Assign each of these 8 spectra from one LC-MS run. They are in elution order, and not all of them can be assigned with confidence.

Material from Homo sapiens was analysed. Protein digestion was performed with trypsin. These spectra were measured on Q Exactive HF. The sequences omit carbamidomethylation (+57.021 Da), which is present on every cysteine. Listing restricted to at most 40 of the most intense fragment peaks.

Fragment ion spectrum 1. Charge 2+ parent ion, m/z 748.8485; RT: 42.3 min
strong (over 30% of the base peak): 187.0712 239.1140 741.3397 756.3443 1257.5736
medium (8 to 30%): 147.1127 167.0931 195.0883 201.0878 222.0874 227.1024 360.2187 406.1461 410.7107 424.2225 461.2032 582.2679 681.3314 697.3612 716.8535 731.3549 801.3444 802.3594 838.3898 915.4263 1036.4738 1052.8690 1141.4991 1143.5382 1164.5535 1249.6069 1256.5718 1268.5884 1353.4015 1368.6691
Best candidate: KPEAGEEPPTQGAEG
Conf.: 85%
Calculated monoisotopic mass: 1495.6791 Da
Precursor error: +2.3 ppm
Cleavages seen: 4 of 14
Protein: PHD and RING finger domain-containing protein 1 (PHRF1, Q9P1Y6)
Organism: Homo sapiens
Measured neutral mass: 1495.682 Da
Ion assignments:
ion	m/z
b7	741.3397
y2-18	187.0712
y8	756.3443
b11	1164.5535
b8	838.3898
y5	461.2032

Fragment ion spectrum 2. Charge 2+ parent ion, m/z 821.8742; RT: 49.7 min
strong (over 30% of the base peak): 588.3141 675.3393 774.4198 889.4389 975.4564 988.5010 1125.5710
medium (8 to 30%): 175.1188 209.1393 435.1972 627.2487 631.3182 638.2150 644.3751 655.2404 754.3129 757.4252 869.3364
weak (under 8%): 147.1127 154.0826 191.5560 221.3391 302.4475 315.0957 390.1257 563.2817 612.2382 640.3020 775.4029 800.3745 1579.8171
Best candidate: no confident match
Measured neutral mass: 1641.734 Da

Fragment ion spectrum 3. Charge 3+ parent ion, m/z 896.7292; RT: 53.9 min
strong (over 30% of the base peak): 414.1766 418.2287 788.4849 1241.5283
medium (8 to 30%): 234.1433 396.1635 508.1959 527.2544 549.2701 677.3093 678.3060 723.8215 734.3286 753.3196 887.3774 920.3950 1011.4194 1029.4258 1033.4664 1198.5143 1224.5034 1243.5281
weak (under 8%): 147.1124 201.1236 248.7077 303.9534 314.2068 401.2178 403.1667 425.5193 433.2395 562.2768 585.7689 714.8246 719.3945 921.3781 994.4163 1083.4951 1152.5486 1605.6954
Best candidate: no peptide assigned
Measured neutral mass: 2687.166 Da

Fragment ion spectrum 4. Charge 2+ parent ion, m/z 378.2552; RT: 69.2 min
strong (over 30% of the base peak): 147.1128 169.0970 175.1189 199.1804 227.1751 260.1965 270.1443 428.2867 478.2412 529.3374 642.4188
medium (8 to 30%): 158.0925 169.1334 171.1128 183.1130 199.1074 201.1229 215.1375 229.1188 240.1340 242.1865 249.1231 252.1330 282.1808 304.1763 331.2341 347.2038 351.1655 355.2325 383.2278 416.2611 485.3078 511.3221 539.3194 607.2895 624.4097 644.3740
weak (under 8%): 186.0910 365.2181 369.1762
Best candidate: ILTPALK
Conf.: 98%
Calculated monoisotopic mass: 754.4953 Da
Precursor error: +0.8 ppm
Cleavages seen: 6 of 6
Protein: Selenocysteine-specific elongation factor (EEFSEC, P57772)
Organism: Homo sapiens
Measured neutral mass: 754.496 Da
Ion assignments:
ion	m/z
y5	529.3374
a2	199.1804
y4	428.2867
y2	260.1965
y1	147.1128
int(TPA)	270.1443
y6	642.4188
b2	227.1751
int(PA)	169.0970
int(PAL)	282.1808
y6-18	624.4097
int(LTPA)	383.2278
y3	331.2341
y5-18	511.3221
int(TPA-18)	252.1330
int(TP)	199.1074
int(LT)	215.1375
y2-18	242.1865
int(TP-28)	171.1128

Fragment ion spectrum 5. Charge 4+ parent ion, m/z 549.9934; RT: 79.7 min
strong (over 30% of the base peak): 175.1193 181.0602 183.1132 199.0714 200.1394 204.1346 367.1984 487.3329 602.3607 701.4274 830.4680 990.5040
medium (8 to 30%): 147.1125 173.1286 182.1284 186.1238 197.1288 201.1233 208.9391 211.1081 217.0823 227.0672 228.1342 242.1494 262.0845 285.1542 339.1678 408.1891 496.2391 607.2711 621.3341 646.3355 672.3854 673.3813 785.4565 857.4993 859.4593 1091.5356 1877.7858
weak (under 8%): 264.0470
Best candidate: unknown
Measured neutral mass: 2195.944 Da

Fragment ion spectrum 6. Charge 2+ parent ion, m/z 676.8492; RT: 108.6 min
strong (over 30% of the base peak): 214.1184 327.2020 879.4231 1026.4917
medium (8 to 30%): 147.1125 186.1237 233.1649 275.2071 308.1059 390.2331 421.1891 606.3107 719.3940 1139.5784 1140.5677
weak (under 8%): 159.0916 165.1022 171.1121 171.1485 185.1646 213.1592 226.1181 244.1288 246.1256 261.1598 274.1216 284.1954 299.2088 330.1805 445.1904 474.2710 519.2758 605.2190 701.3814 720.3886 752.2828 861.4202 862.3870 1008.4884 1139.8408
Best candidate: no peptide assigned
Measured neutral mass: 1351.684 Da

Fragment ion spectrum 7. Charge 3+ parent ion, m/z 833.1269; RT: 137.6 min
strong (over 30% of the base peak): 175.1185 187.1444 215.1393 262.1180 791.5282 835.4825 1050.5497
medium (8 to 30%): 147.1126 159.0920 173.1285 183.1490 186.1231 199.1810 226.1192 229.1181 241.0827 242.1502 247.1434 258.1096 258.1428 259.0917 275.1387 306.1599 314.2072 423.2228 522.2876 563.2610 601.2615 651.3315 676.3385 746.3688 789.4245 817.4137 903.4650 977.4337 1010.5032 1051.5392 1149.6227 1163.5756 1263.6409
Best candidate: unassigned
Measured neutral mass: 2496.359 Da

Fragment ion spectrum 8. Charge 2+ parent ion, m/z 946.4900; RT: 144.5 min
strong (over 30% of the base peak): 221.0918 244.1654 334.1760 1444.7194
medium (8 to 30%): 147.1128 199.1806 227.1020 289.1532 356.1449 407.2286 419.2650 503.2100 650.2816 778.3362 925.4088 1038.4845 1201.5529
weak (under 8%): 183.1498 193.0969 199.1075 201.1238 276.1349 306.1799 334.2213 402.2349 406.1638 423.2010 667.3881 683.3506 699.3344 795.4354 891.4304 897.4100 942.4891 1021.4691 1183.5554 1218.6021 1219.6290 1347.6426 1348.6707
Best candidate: no reliable match
Measured neutral mass: 1890.965 Da